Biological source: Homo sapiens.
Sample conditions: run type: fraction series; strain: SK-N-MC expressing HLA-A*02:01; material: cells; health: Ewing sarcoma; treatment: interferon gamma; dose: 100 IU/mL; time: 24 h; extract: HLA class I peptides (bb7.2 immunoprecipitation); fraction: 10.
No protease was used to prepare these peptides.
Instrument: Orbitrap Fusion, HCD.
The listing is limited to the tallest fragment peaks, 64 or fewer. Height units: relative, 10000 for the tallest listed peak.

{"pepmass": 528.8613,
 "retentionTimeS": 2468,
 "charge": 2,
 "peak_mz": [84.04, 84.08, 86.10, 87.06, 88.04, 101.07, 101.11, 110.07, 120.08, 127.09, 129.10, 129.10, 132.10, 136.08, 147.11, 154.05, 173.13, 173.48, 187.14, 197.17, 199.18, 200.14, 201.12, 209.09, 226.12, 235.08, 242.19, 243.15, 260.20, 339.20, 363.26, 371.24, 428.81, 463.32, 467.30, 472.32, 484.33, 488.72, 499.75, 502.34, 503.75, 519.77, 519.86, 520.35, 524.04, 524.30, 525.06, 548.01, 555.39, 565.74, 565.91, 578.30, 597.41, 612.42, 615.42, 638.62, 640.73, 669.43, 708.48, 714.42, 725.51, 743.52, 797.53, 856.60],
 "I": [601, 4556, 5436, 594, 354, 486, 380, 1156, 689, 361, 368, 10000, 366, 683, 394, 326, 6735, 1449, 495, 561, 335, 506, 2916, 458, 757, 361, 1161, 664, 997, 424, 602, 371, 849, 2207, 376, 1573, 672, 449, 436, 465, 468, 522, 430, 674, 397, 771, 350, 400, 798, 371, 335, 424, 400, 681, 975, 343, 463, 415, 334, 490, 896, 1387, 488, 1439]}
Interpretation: SLLKLNKKL
ID confidence: very high
Modifications: none
Molecular formula: C49H93N13O12
Precursor mass error: +1.3 ppm
Explained intensity: 51%
Bond coverage: 7 of 8
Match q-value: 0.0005
Protein match: NGFI-A-binding protein 2 (NAB2, Q15742)
Protein positions: 266-274
Organism: Homo sapiens
Observed mass: 1055.708 Da
Order taken from the database: S1-L2
Assigned peaks: y1 = 132.10 | y2 = 260.20 | y4 = 502.34 | y5 = 615.42 | y6 = 743.52 | y7 = 856.60 | y7++ = 428.81 | b2 = 201.12 | b5 = 555.39 | b6 = 669.43 | b7 = 797.53 | b8++ = 463.32 | y2-H2O = 242.19 | y4-H2O = 484.33 | a2 = 173.13 | precursor-H2O++ = 519.86 | precursor-NH3++ = 520.35 | internal-NKK = 371.24 | imm(K-NH3) = 84.08 | imm(L/I) = 86.10 | imm(N) = 87.06 | imm(K) = 101.11